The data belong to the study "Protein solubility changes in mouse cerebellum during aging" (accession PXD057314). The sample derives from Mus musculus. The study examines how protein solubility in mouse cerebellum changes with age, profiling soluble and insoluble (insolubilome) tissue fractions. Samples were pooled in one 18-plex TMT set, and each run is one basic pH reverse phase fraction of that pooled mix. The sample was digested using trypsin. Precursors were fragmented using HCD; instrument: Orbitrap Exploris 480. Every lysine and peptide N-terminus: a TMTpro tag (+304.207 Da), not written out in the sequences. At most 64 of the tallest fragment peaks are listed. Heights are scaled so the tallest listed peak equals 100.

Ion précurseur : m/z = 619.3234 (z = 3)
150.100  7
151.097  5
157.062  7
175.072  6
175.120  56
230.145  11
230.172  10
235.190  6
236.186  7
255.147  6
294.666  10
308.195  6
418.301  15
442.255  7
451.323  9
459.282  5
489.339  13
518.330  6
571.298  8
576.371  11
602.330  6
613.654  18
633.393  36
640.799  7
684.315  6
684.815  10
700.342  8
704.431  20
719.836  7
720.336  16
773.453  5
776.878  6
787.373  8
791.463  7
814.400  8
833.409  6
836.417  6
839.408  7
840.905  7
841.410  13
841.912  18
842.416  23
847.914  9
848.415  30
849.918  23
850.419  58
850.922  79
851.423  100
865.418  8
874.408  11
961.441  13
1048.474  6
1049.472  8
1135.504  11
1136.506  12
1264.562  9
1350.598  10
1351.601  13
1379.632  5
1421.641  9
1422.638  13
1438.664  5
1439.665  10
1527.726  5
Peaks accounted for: 175.120 [y1], 633.393 [b4], 704.431 [b5], 418.301 [b1], 489.339 [b2], 961.441 [y8-NH3], 1351.601 [y13-NH3 M+1], 1422.638 [y14-NH3 M+1], 1136.506 [y10-NH3 M+1], 576.371 [b3], 230.145 [y3++], 1135.504 [y10-NH3], 874.408 [y7-NH3], 294.666 [y4++], 1350.598 [y13-NH3], 1421.641 [y14-NH3], 787.373 [y6-NH3], 571.298 [y4-NH3], 700.342 [y5-NH3], 1049.472 [y9-NH3 M+1], 719.836 [y14++], 791.463 [b6], 640.799 [y12++], 442.255 [y3-NH3], 1048.474 [y9-NH3], 684.315 [y13++], 773.453 [b6-H2O], 459.282 [y3], 1438.664 [y14]
First choice: LASGASSSSSEEQRR
Probability correct: 0.99
Chemical formula: C67[13C]7H127N23[15N]2O30
Cleavages seen: 9 of 14
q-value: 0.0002
Organism: Mus musculus
Observed mass: 1854.948 Da
Order not shown by the fragments: S7-E11, Q13-R14